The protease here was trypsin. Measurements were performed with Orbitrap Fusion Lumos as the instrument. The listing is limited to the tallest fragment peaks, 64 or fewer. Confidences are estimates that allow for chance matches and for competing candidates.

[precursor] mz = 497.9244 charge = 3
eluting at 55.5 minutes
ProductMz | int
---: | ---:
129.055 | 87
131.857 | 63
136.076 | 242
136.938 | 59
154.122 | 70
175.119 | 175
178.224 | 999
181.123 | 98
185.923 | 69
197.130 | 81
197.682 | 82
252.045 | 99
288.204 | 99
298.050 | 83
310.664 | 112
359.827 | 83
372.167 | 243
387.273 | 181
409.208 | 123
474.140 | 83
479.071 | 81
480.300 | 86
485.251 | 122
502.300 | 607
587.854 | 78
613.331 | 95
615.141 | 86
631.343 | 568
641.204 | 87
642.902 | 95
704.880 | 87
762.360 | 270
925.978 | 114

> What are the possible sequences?
YAHIYNVEDVLR
Posterior probability: 0.99

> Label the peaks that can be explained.
136.076 is imm(Y); 175.119 is y1; 288.204 is y2; 372.167 is b3; 387.273 is y3; 485.251 is b4; 502.300 is y4; 613.331 is y5-H2O; 631.343 is y5; 762.360 is b6

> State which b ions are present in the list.
b3, b4 and b6.

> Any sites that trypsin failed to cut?
Missed cleavages: none.

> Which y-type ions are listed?
y1, y2, y3, y4 and y5.